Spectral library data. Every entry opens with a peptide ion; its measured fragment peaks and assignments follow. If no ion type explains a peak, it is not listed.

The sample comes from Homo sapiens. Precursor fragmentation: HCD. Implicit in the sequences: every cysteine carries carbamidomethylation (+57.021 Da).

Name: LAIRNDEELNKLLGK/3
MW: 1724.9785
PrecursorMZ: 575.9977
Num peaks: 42
102.055 329 E immonium
129.102 829 y_1-H2O+
130.086 323 y_1-NH3+
147.113 424 y_1+
157.134 657 a_2+
185.129 442 b_2+
186.124 186 y_2-H2O+
187.108 72 y_2-NH3+
199.181 49 internal LL-CO
204.134 816 y_2+
227.175 27 internal LL
228.134 49 internal LN
243.145 194 internal NK
299.207 42 y_3-H2O+
317.219 450 y_3+
355.270 36 internal KLL
356.230 108 internal LNK
412.292 49 y_4-H2O+
430.303 391 y_4+
454.314 42 b_4+
469.314 185 internal LNKL
499.263 94 internal IRND
558.398 254 y_5+
568.356 30 b_5+
655.413 49 y_6-NH3+
672.442 641 y_6+
683.384 419 b_6+
696.385 29 b_12-H2O++
771.437 79 y_13++
784.433 57 a_7+
785.526 357 y_7+
806.958 80 y_14++
812.428 559 b_7+
896.557 28 y_8-H2O+
913.476 129 a_8+
914.569 154 y_8+
923.459 33 b_8-H2O+
941.470 999 b_8+
1043.611 42 y_9+
1054.554 243 b_9+
1168.597 154 b_10+
1296.689 30 b_11+
Reliability: near certain, 99%

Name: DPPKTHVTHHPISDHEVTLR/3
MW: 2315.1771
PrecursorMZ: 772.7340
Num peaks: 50
110.071 813 H immonium
175.119 150 y_1+
183.149 194 internal PI-CO
185.092 248 a_2+
211.143 32 internal PI
213.086 103 b_2+
221.104 22 internal TH-H2O
226.154 139 internal PK
235.118 99 internal HP
239.113 83 internal TH
275.125 31 internal HH
288.203 32 y_2+
292.128 94 b_3-H2O+
310.139 35 b_3+
323.207 76 internal PPK
338.181 87 internal THV
376.172 25 internal THH
389.248 46 y_3+
413.202 34 internal PISD
469.746 23 y_8-H2O++
478.741 76 y_8++
488.319 104 y_4+
522.261 39 b_5-NH3+
539.282 22 b_5+
583.811 357 y_10++
584.311 388 y_10++ iso1
617.360 97 y_5+
643.342 73 y_11-H2O++
643.838 102 y_11-NH3++
652.337 97 y_11++
660.377 42 internal PPKTHV
702.039 44 y_18+++
724.370 34 b_13++
734.389 215 y_19+++
754.421 521 y_6+
869.442 80 y_7+
880.464 25 y_15-H2O++
889.453 92 y_15++
938.485 123 y_8-H2O+
939.978 87 y_16++
940.484 179 y_16++ iso1
956.481 278 y_8+
1004.040 42 y_17++
1052.547 78 y_18++
1069.550 134 y_9+
1148.600 43 y_10-H2O+
1149.570 31 y_10-NH3+
1166.613 999 y_10+
1303.653 113 y_11+
1440.721 31 y_12+
Reliability: near certain, 99%

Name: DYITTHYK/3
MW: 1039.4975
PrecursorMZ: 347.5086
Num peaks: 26
110.072 114 H immonium
129.103 161 y_1-H2O+
130.087 110 y_1-NH3+
136.076 471 Y immonium
147.113 77 y_1+
187.146 175 internal IT-CO
215.141 34 internal IT
224.123 27 y_3++
239.115 115 internal TH
251.104 999 a_2+
261.088 27 b_2-H2O+
265.642 25 y_4-H2O++
273.136 42 internal HY-CO
279.099 36 b_2+
292.168 20 y_2-H2O+
301.131 129 internal HY
310.178 203 y_2+
322.152 34 internal TTH-H2O
325.170 120 y_5++
340.163 153 internal TTH
402.180 98 internal THY
447.239 220 y_3+
503.229 77 internal TTHY
548.286 219 y_4+
631.319 30 y_5-H2O+
649.335 316 y_5+
Reliability: near certain, 99%

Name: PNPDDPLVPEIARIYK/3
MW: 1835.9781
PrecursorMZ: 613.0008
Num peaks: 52
129.103 51 y_1-H2O+
130.087 47 y_1-NH3+
136.076 51 Y immonium
147.113 89 y_1+
183.149 51 internal PL-CO
184.108 147 a_2+
195.076 16 b_2-NH3+
199.108 59 internal PE-CO
211.144 138 internal PL
212.103 477 b_2+
213.087 24 internal PD
227.103 97 internal PE
310.177 31 y_2+
310.213 88 internal PLV
326.172 61 internal DPL
328.114 197 internal PDD
382.245 18 y_6++
407.156 20 b_4-NH3+
424.186 30 b_4+
425.240 22 internal DPLV
441.201 17 internal DDPL
442.155 29 internal NPDD
486.289 18 y_8-H2O++
495.293 641 y_8++
521.197 49 b_5-H2O+
522.187 44 b_5-NH3+
538.251 145 internal PDDPL
539.207 270 b_5+
542.633 56 y_14+++
544.828 52 y_9++
567.325 24 internal PEIAR
618.247 10 b_6-H2O+
619.241 19 b_6-NH3+
636.262 110 b_6+
649.895 154 y_11++
650.397 175 y_5+
707.411 25 y_12++
721.349 32 a_7+
731.331 14 b_7-H2O+
732.322 36 b_7-NH3+
749.346 264 b_7+
763.482 133 y_6+
813.448 192 y_14++
820.418 20 a_8+
848.409 50 b_8+
870.468 22 y_15++
892.528 85 y_7+
971.562 25 y_8-H2O+
972.557 31 y_8-NH3+
989.578 999 y_8+
1088.645 58 y_9+
1298.775 35 y_11+
Reliability: near certain, 99%

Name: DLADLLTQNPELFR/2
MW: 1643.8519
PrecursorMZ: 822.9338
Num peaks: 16
120.081 182 F immonium
175.118 44 y_1+
201.124 367 a_2+
229.118 489 b_2+
300.155 99 b_3+
322.188 66 y_2+
415.181 387 b_4+
500.274 68 a_5+
528.266 287 b_5+
661.368 385 y_5+
775.410 404 y_6+
903.467 234 y_7+
1004.517 999 y_8+
1117.594 525 y_9+
1230.677 108 y_10+
1345.695 80 y_11+
Reliability: near certain, 99%